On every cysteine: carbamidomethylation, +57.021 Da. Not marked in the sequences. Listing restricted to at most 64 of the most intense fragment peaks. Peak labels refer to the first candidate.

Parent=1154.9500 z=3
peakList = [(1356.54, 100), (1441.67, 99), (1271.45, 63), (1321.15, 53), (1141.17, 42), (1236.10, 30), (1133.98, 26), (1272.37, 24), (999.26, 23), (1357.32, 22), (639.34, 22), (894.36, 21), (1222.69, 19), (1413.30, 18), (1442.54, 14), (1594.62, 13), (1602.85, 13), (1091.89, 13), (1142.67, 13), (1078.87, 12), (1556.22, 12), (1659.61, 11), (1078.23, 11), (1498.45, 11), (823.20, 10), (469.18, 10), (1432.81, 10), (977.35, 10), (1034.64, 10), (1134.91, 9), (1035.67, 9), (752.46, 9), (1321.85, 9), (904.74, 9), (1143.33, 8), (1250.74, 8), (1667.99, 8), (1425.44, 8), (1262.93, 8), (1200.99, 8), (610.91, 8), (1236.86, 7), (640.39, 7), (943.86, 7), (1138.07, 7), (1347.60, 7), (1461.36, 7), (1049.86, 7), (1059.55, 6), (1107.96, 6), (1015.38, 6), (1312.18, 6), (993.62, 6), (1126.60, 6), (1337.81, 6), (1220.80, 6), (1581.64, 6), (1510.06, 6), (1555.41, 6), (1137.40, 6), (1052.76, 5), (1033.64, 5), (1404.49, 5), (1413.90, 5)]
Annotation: 1034.64 = y9; 1220.80 = y11; 610.91 = y11(2+); 943.86 = y17(2+); 1049.86 = y19(2+); 1078.23 = y20(2+); 1142.67 = y21(2+); 1236.10 = y23(2+); 1271.45 = y24(2+); 1321.15 = y25(2+); 1356.54 = y26(2+); 904.74 = y26(3+); 1441.67 = y28(2+); 999.26 = y29(3+); 1555.41 = y30(2+); 1091.89 = y31(3+); 469.18 = b3; 639.34 = b5; 752.46 = b6; 823.20 = b7; 1594.62 = b30(2+); 640.39 = b5 M+1
Assignment: (carb)-FYDIGIAVAADEGLVVPVVRDADRLTFAGIEK
Confidence: high
Mods: carbamylation on the N-terminus
Formula: C157H248N40O48
Monoisotopic mass: 3461.8195 Da
Error: +2.5 ppm
Matched intensity: 54%
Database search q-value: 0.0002
Organism: Bacillus subtilis

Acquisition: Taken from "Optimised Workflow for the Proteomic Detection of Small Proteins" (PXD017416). Taxonomy: Bacillus subtilis subsp. subtilis str. 168. Sample details: strain: 168 trp+; material: cells; extract: Lys-C digest; method: LTQ Orbitrap Elite, CID. Fragmentation: CID. Fragment tolerance: 0.5 m/z.